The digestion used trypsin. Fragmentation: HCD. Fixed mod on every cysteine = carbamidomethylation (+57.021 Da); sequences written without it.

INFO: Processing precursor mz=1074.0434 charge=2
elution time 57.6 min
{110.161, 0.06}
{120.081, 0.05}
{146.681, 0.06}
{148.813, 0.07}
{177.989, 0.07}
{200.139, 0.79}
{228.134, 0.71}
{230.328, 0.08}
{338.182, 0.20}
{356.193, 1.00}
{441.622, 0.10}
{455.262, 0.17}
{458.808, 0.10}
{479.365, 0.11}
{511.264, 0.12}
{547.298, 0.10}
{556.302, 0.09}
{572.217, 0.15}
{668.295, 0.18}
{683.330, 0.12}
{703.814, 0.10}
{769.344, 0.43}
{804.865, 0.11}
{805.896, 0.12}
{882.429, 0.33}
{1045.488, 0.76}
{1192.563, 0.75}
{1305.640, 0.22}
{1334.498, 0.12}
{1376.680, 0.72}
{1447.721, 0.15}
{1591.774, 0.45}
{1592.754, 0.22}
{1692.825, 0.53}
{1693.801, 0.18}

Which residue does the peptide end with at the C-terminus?
Residue: arginine (R).

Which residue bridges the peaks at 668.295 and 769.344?
Measured gap 101.049 versus residue mass 101.048: a match to threonine (T).

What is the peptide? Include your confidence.
  NIQVTGSAALFYLTNSEYR 99%

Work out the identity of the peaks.
120.081: imm. F, 200.139: a(2), 228.134: b(2), 338.182: y(2), 356.193: b(3), 455.262: b(4), 556.302: b(5), 668.295: y(5), 683.330: b(7)-NH3, 769.344: y(6), 882.429: y(7), 1045.488: y(8), 1192.563: y(9), 1305.640: y(10), 1376.680: y(11), 1447.721: y(12), 1591.774: y(14), 1692.825: y(15)

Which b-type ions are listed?
b2, b3, b4 and b5.

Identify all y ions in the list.
y2, y5, y6, y7, y8, y9, y10, y11, y12, y14 and y15.

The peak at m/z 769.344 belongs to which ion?
Identity of m/z 769.344: y(6) - the last 6 residues (TNSEYR), charge 1+.

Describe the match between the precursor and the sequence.
With a calculated m/z of 1074.0420, the error comes to +1.3 ppm.